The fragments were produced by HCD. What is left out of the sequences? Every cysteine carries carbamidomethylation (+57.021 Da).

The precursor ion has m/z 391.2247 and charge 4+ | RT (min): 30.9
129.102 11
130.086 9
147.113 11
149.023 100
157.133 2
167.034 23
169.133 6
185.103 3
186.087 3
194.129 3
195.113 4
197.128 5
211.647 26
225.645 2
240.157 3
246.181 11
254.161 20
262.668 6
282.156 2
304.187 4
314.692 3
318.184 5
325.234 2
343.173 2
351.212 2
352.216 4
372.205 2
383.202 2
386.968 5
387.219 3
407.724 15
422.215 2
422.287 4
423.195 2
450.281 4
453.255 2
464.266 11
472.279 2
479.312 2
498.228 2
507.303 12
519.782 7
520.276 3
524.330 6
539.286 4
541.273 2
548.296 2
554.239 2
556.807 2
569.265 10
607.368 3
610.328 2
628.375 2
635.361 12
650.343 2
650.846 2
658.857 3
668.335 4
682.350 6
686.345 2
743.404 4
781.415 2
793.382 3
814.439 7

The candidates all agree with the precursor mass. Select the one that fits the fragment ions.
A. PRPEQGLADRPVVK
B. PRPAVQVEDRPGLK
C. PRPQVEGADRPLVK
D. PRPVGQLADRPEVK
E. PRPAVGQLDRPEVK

Option D: PRPVGQLADRPEVK.

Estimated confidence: confident, 99%
Fragment annotation: y(1) 147.113 | y(2) 246.181 | y(4) 472.279 | y(5) 628.375 | y(5)^2+ 314.692 | y(6) 743.404 | y(6)^2+ 372.205 | y(7) 814.439 | y(7)^2+ 407.724 | y(8)^2+ 464.266 | y(10)^2+ 556.807 | b(2) 254.161 | b(3) 351.212 | b(4) 450.281 | b(4)^2+ 225.645 | b(5) 507.303 | b(6) 635.361 | b(6)^2+ 318.184 | b(12)^2+ 658.857 | y(1)-H2O 129.102 | y(1)-NH3 130.086 | y(9)-NH3^2+ 519.782 | y(10)-NH3^2+ 548.296 | b(12)-NH3^2+ 650.343 | a(4) 422.287 | a(6) 607.368 | precursor-NH3^4+ 386.968 | int. ADR 343.173 | int. RPE 383.202 | int. DRPE 498.228 | precursor-NH3^4+ iso1 387.219 | b(12)-NH3^2+ iso1 650.846